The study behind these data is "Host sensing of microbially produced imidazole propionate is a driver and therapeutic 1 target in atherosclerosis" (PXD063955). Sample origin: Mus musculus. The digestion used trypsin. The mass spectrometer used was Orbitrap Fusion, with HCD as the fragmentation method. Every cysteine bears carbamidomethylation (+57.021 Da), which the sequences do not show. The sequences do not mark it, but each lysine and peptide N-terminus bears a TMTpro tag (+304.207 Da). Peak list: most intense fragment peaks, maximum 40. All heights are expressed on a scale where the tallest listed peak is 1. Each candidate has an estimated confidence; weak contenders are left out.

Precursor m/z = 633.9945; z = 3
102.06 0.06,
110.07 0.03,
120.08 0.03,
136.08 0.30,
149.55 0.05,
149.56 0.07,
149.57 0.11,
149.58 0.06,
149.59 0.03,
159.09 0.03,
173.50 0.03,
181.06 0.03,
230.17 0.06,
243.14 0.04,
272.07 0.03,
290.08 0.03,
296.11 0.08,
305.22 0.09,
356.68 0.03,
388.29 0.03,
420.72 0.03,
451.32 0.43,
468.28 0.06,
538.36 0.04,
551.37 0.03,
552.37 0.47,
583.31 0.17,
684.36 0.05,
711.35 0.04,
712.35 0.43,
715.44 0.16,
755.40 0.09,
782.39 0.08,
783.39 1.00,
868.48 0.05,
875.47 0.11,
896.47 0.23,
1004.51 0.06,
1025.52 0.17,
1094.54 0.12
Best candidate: YDEAIECYTK
How sure: 99%
Other contenders: nothing close
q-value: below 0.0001 | Protein match: RNA polymerase II-associated protein 3 (Rpap3, Q9D706) | Position in protein: 150-159 | Observed mass: 1898.962 Da
Annotation: y1 (451.32), y2 (552.37), y3 (715.44), y4 (875.47), y5 (1004.51), b1 (468.28), b2 (583.31), b3 (712.35), b4 (783.39), b5 (896.47), b6 (1025.52), a3 (684.36), a4 (755.40), a5 (868.48), internal IE (243.14), internal EC-18 (272.07), internal EC (290.08), immonium E (102.06), immonium Y (136.08), cleaved tag (305.22)